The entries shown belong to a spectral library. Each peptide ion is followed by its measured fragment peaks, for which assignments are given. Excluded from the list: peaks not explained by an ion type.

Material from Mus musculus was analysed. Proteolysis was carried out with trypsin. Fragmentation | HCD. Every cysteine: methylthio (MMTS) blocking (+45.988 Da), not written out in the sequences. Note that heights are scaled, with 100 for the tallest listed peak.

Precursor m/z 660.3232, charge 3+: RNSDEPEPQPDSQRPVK
147.113  2% y1
198.124  7% internal-PQ-CO
199.107  2% internal-EP-CO
226.118  31% internal-PQ
227.103  3% internal-EP
350.157  2% b6^2
357.715  6% y6^2
414.677  2% b7^2
454.752  2% y8-H2O^2
463.203  2% b8^2
463.756  26% y8^2
473.210  10% b4
574.257  2% a5
576.312  28% y10^2
602.253  45% b5
654.650  3% precursor-NH3^3
714.426  10% y6
800.354  11% a7
828.347  100% b7
829.452  7% y7
902.925  2% y16-H2O^2
926.505  89% y8
1025.467  3% a9
1037.533  3% y9-NH3
1053.455  13% b9
1151.623  12% y10
Confidence: firm

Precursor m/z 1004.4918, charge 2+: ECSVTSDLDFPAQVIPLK
147.113  14% y1
183.150  23% internal-IP-CO
187.108  7% internal-SV
201.124  8% internal-VT
211.145  19% internal-IP
228.135  16% internal-QV
229.120  6% internal-DL
251.053  10% a2
260.198  6% y2
279.047  8% b2
286.105  9% internal-TSD-H2O
297.156  29% internal-PAQ
304.115  7% internal-TSD
348.068  50% b3-H2O
357.250  100% y3
366.080  23% b3
396.225  37% internal-PAQV
437.152  8% internal-CSVT
447.138  18% b4-H2O
470.335  29% y4
509.310  23% internal-PAQVI
548.187  29% b5-H2O
865.549  51% y8
978.358  6% b9-H2O
1012.620  29% y9
1127.649  38% y10
1240.740  21% y11
1355.768  18% y12
1442.788  38% y13
1543.844  44% y14
Confidence: firm

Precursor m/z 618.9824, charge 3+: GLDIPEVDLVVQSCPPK
143.118  49% a2
147.113  12% y1
171.112  39% b2
199.108  25% internal-PE-CO
201.123  39% internal-LD-CO
227.102  54% internal-PE
229.118  8% internal-LD
244.166  10% y2
286.139  100% b3
326.171  26% internal-DIP
328.186  9% internal-VDL
341.218  72% y3
344.149  7% y6-H2O^2
371.229  33% a4
399.225  19% b4
402.690  9% y7^2
441.196  48% internal-PEVD
490.214  21% y4
554.282  24% internal-PEVDL
577.244  34% y5
653.353  25% internal-PEVDLV
688.275  7% y6-NH3
705.304  51% y6
728.862  30% y13^2
729.364  32% y13^2+i
804.373  94% y7
839.416  10% b8
903.442  41% y8
952.499  10% b9
1016.521  9% y9
1131.550  30% y10
1230.617  25% y11
1231.624  28% y11+i
Confidence: firm

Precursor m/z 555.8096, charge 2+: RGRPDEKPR
157.108  3% y1-H2O
400.266  9% y3
477.761  17% y8^2
529.308  20% y4
546.804  91% precursor-H2O^2
547.299  100% precursor-NH3^2
582.309  18% b5
711.352  3% b6
741.389  3% y6
954.507  3% y8
Confidence: firm